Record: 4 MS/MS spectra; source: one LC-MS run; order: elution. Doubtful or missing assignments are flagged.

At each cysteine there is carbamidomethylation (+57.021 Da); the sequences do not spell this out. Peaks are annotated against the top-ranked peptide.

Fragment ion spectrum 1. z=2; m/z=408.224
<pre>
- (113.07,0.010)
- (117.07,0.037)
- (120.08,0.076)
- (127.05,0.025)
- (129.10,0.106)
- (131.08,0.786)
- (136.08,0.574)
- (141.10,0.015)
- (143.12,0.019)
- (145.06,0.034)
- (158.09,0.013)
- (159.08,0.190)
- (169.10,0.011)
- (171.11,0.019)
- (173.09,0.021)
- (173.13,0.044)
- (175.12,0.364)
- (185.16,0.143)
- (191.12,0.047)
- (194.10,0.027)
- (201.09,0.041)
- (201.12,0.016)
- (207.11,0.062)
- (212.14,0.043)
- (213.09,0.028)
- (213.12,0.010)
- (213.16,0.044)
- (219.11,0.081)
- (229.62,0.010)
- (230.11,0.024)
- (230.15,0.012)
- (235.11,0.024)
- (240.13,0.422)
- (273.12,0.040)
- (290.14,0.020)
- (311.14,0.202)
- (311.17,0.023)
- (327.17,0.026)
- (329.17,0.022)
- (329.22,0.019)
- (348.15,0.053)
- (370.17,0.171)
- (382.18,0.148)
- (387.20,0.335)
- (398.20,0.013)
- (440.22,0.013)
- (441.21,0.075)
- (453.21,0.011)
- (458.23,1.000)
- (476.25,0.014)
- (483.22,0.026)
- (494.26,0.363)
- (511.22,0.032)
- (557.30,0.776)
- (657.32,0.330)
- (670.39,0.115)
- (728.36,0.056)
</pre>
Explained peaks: -
Possible identities: unidentified

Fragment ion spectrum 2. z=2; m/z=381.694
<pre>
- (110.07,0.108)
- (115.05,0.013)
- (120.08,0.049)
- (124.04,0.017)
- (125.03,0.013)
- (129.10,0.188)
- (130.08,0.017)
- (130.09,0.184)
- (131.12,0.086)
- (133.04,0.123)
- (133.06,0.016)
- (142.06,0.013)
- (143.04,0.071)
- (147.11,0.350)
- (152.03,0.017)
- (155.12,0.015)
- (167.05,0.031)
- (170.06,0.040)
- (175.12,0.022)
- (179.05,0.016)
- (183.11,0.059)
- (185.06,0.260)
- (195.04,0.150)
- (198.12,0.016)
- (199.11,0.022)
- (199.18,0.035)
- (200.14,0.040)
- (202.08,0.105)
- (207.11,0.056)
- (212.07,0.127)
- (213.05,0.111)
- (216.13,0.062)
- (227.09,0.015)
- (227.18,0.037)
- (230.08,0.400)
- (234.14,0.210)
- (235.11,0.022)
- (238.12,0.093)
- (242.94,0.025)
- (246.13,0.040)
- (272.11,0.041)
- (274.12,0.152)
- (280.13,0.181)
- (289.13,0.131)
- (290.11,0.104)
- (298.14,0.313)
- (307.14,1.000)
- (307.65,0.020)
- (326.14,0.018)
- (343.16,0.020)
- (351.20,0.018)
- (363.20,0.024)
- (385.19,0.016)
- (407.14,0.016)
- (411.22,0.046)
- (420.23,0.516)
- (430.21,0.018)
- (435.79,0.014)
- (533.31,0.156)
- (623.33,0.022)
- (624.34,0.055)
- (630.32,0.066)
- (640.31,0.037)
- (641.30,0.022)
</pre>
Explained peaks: 147.11 is y1+, 234.14 is y2+, 420.23 is y3+, 533.31 is y4+, 115.05 is b2+, 230.08 is b3+, 343.16 is b4+, 129.10 is y1-H2O+, 130.09 is y1-NH3+, 216.13 is y2-H2O+, 630.32 is y5-H2O+, 212.07 is b3-H2O+, 202.08 is a3+
Possible identities:
* GGDIWSK (prob. 0.70)

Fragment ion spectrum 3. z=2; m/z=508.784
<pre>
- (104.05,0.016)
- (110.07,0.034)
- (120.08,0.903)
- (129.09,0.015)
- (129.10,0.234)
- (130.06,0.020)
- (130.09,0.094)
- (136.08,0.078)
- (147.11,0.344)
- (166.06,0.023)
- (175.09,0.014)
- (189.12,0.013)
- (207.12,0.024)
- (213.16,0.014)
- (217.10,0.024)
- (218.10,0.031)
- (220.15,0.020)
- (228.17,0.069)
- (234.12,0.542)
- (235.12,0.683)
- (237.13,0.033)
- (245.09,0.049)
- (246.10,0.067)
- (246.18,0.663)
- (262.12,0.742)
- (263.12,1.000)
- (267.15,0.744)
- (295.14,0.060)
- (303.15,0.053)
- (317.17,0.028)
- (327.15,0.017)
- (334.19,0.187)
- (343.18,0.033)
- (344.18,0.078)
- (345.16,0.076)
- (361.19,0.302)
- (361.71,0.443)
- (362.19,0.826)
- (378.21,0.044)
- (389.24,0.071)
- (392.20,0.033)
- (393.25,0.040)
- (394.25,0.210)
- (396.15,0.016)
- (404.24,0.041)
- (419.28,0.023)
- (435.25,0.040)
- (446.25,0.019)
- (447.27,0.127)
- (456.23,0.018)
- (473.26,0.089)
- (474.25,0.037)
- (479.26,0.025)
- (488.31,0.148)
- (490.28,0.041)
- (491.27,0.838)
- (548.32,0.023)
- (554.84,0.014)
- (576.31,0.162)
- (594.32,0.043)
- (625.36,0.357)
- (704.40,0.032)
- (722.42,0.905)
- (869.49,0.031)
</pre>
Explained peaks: 147.11 is y1+, 389.24 is y3+, 488.31 is y4+, 625.36 is y5+, 722.42 is y6+, 361.71 is y6++, 869.49 is y7+, 435.25 is y7++, 295.14 is b2+, 392.20 is b3+, 129.10 is y1-H2O+, 130.09 is y1-NH3+, 704.40 is y6-H2O+, 267.15 is a2+, 334.19 is PHV internal, 447.27 is PHVL internal, 479.26 is HVLE internal, 576.31 is PHVLE internal, 110.07 is imm. H, 120.08 is imm. F
Possible identities:
* FFPHVLEK (prob. 0.80)

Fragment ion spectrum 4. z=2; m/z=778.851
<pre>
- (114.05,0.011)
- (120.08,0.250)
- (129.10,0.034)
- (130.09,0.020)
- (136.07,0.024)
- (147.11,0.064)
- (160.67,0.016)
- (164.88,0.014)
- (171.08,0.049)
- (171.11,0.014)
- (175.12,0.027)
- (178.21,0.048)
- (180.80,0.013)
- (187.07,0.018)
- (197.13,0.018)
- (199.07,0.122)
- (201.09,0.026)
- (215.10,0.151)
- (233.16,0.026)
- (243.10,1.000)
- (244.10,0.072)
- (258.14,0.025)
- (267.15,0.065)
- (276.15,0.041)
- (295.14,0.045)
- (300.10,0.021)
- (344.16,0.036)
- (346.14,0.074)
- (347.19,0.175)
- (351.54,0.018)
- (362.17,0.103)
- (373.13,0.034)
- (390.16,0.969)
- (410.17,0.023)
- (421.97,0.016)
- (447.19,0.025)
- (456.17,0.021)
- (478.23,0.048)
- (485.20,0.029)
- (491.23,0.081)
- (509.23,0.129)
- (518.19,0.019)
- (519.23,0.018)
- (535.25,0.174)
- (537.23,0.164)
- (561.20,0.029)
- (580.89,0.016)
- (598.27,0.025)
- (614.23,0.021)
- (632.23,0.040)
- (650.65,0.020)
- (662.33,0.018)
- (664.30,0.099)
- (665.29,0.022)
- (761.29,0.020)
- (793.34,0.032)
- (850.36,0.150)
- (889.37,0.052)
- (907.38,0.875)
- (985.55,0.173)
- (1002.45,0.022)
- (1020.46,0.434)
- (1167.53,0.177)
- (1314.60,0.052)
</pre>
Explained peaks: -
Possible identities: unidentified

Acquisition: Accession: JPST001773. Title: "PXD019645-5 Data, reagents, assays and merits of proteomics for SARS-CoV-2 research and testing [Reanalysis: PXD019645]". The digesting enzyme was trypsin. Acquisition was done on Orbitrap Fusion Lumos.